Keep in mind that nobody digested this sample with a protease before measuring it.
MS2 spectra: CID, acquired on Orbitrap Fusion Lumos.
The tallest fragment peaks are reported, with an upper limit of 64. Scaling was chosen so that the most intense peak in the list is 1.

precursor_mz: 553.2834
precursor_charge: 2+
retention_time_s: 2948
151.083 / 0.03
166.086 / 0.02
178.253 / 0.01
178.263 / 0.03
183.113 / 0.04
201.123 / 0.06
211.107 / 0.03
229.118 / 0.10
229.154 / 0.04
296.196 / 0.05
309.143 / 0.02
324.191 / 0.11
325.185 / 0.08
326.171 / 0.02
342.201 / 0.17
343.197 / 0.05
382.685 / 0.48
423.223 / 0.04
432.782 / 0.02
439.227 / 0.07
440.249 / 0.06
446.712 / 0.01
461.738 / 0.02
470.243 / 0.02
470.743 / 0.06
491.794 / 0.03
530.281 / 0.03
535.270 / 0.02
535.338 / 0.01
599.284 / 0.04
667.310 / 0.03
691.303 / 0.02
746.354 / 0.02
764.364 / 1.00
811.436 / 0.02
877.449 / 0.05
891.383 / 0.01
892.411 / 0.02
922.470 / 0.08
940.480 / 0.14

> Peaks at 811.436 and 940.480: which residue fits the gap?
It works out to 129.044, which fits glutamate (E) (residue mass 129.043).

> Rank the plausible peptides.
1. EVIPPM(+15.99)KEF (high, 99%)

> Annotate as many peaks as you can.
y_1+	166.09
a_2+	201.12
b_2-H2O+	211.11
b_2+	229.12
b_3-H2O+	324.19
b_3+	342.20
y_6++	382.69
y_3+	423.22
y_7++	439.23
b_8-H2O++	461.74
int. PPM(+15.99)K	470.24
b_8++	470.74
int. PPM(+15.99)KE	599.28
y_5+	667.31
y_6-H2O+	746.35
y_6+	764.36
b_7+	811.44
y_7+	877.45
b_8-H2O+	922.47
b_8+	940.48

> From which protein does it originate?
NADH dehydrogenase [ubiquinone] 1 beta subcomplex subunit 6 (NDUFB6, O95139), residues 115 to 123.

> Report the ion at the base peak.
The identity of the m/z 764.364 peak is y_6+: the last 6 residues (PPMKEF), charge 1+.

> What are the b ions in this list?
b2, b3, b7 and b8.

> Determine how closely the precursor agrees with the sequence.
The error is -0.3 ppm relative to the theoretical m/z of 553.2835.